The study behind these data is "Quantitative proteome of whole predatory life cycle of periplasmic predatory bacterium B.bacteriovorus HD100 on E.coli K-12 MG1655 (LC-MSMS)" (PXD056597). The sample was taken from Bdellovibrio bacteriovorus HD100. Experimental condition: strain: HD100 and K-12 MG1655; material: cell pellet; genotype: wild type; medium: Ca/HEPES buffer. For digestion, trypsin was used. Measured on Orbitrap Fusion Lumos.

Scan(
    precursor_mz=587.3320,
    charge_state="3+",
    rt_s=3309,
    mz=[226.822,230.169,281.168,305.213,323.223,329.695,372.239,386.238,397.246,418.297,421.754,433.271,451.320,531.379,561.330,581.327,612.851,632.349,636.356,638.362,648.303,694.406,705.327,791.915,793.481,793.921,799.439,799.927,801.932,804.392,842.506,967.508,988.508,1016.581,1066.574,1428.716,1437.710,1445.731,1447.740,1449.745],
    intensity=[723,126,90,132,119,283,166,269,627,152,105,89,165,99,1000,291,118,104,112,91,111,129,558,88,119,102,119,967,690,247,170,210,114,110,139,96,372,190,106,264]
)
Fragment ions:
  648.303 y7
  705.327 y8
  804.392 y9
  988.508 y11
  433.271 b2
  561.330 b3
  842.506 b6
  581.327 prec-NH3^3
  305.213 whole tag
Sequence: (tmtpro)-AGQPIALVGSSGGQGR picked at isotope +1 (strong, 90%)
Modified residues: a TMTpro tag on the N-terminus; Chemical formula: C68[13C]7H128N22[15N]2O24; Neutral mass: 1758.974 Da (M+1 peak); Stretches of unproven order: A1-G2, P4-I5, S10-R16